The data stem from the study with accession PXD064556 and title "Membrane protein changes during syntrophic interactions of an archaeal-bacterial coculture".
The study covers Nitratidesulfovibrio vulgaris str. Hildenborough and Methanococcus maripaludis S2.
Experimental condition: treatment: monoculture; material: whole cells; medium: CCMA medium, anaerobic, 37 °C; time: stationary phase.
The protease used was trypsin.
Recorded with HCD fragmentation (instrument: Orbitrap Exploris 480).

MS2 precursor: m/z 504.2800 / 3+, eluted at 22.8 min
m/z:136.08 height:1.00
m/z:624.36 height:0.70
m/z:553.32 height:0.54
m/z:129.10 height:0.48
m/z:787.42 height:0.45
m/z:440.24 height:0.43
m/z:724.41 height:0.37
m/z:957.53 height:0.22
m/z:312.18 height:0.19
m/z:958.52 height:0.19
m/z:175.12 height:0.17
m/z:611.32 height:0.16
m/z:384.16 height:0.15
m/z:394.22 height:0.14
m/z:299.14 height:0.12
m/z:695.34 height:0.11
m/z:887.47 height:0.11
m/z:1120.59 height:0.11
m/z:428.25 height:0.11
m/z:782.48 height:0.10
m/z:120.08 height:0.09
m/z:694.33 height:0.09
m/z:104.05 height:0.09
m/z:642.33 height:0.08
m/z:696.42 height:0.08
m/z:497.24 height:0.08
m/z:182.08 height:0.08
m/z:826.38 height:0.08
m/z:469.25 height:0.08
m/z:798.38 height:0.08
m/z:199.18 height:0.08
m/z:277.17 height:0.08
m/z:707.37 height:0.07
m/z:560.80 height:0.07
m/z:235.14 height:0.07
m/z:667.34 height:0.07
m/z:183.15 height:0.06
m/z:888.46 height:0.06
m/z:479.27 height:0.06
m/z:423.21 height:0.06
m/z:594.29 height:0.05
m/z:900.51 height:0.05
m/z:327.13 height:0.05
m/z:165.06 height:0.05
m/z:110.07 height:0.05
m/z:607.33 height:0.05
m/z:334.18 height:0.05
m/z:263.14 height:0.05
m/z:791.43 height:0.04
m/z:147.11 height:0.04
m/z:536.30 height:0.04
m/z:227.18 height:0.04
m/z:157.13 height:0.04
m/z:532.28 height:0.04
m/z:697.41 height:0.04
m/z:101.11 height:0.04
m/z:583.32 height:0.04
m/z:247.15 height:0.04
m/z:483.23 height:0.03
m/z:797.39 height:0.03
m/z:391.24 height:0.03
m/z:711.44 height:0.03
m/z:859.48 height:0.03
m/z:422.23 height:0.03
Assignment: KVYYGLYALQHR
P(correct): 99%
Could also be: none in contention
Modifications: none | Theoretical neutral mass: 1509.8092 Da | Cleavages seen: 10 of 11 | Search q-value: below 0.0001 | Protein: Amidophosphoribosyltransferase (purF, Q6LY47) | Residues: 18-29 | Species: Methanococcus maripaludis | Precursor neutral mass: 1509.818 Da | Order taken from the database: K1-V2
Peak identities:
m/z:136.08 height:1.00 id:immonium Y
m/z:624.36 height:0.70 id:y5
m/z:553.32 height:0.54 id:y4
m/z:129.10 height:0.48 id:?
m/z:787.42 height:0.45 id:y6
m/z:440.24 height:0.43 id:y3
m/z:724.41 height:0.37 id:b6
m/z:957.53 height:0.22 id:y8
m/z:312.18 height:0.19 id:y2
m/z:958.52 height:0.19 id:?
m/z:175.12 height:0.17 id:y1
m/z:611.32 height:0.16 id:b5
m/z:384.16 height:0.15 id:internal YYG
m/z:394.22 height:0.14 id:y6++
m/z:299.14 height:0.12 id:internal YY-CO
m/z:695.34 height:0.11 id:?
m/z:887.47 height:0.11 id:b7
m/z:1120.59 height:0.11 id:y9
m/z:428.25 height:0.11 id:?
m/z:782.48 height:0.10 id:?
m/z:120.08 height:0.09 id:?
m/z:694.33 height:0.09 id:?
m/z:104.05 height:0.09 id:?
m/z:642.33 height:0.08 id:y10++
m/z:696.42 height:0.08 id:?
m/z:497.24 height:0.08 id:internal YYGL
m/z:182.08 height:0.08 id:?
m/z:826.38 height:0.08 id:?
m/z:469.25 height:0.08 id:?
m/z:798.38 height:0.08 id:?
m/z:199.18 height:0.08 id:?
m/z:277.17 height:0.08 id:y4++
m/z:707.37 height:0.07 id:b6-NH3
m/z:560.80 height:0.07 id:y9++
m/z:235.14 height:0.07 id:internal VY-CO
m/z:667.34 height:0.07 id:?
m/z:183.15 height:0.06 id:?
m/z:888.46 height:0.06 id:?
m/z:479.27 height:0.06 id:y8++
m/z:423.21 height:0.06 id:y3-NH3
m/z:594.29 height:0.05 id:b5-NH3
m/z:900.51 height:0.05 id:y7
m/z:327.13 height:0.05 id:internal YY
m/z:165.06 height:0.05 id:?
m/z:110.07 height:0.05 id:immonium H
m/z:607.33 height:0.05 id:y5-NH3
m/z:334.18 height:0.05 id:internal YGL
m/z:263.14 height:0.05 id:internal VY
m/z:791.43 height:0.04 id:?
m/z:147.11 height:0.04 id:?
m/z:536.30 height:0.04 id:b9++
m/z:227.18 height:0.04 id:?
m/z:157.13 height:0.04 id:?
m/z:532.28 height:0.04 id:?
m/z:697.41 height:0.04 id:?
m/z:101.11 height:0.04 id:a1
m/z:583.32 height:0.04 id:a5
m/z:247.15 height:0.04 id:?
m/z:483.23 height:0.03 id:internal VYYG
m/z:797.39 height:0.03 id:?
m/z:391.24 height:0.03 id:b3
m/z:711.44 height:0.03 id:?
m/z:859.48 height:0.03 id:a7
m/z:422.23 height:0.03 id:y3-H2O